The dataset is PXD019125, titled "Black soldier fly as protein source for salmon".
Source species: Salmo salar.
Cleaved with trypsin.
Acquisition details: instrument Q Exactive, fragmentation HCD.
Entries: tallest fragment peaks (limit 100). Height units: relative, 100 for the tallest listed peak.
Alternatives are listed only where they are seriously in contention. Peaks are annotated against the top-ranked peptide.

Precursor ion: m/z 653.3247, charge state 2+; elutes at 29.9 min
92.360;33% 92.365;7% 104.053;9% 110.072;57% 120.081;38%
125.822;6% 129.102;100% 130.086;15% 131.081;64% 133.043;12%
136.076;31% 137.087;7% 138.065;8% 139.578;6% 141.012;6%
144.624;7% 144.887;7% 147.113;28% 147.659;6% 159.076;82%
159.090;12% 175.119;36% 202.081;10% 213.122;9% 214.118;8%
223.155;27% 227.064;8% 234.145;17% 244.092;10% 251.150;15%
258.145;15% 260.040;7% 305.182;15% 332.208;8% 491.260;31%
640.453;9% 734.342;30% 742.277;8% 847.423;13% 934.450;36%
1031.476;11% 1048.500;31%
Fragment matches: 147.113 (y1+) | 234.145 (y2+) | 305.182 (y3+) | 491.260 (y4+) | 734.342 (y6+) | 847.423 (y7+) | 934.450 (y8+) | 1048.500 (y9+) | 159.076 (b2+) | 258.145 (b3+) | 129.102 (y1-H2O+) | 130.086 (y1-NH3+) | 1031.476 (y9-NH3+) | 131.081 (a2+) | 202.081 (int NS) | 214.118 (int VN) | 244.092 (int NE) | 159.090 (Imm-W)
Assignment: SAVNSINEWASK
P(correct): 99%
Modified residues: none; Formula: C56H88N16O20; Share of listed intensity explained: 59%; Bonds covered: 9 of 11; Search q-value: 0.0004; Source protein: Serpin H1 (LOC106581278, A0A1S3NTG6); Protein's organism: Salmo salar; Observed mass: 1304.635 Da; Residues the ladder does not order: S1-A2, N7-E8